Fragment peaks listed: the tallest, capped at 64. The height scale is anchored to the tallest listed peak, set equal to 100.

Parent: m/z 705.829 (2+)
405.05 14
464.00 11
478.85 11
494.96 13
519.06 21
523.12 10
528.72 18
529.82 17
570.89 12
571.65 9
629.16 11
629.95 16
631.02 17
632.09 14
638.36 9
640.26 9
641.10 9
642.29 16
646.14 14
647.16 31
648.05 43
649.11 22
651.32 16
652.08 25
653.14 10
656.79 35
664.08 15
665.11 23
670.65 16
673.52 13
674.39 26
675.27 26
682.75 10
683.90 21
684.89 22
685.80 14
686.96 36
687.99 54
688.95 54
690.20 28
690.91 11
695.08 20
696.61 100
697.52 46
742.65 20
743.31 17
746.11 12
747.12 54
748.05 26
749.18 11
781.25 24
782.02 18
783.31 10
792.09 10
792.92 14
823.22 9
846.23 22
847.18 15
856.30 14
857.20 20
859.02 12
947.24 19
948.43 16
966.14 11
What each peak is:
- 405.05: y3+
- 464.00: b4+
- 519.06: y4+
- 631.02: y5-NH3+
- 648.05: y5+
- 649.11: y5+ iso1
- 664.08: b6+
- 696.61: parent-H2O++
- 746.11: b7-NH3+
- 747.12: y6+
- 748.05: y6+ iso1
- 846.23: y7+
- 847.18: y7+ iso1
- 947.24: y8+
Candidate: YGNETVVENTER 99%
Modifications: none
Elemental formula: C58H91N17O24
Calculated mass: 1409.6423 Da
Matched intensity: 30%
Bonds covered: 6 of 11
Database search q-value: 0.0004
Observed mass: 1409.643 Da
Order taken from the database: Y1-E4, T10-R12

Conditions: The protease here was trypsin. Tandem mass spectra were obtained by CID. Fragment tolerance: 0.5 m/z.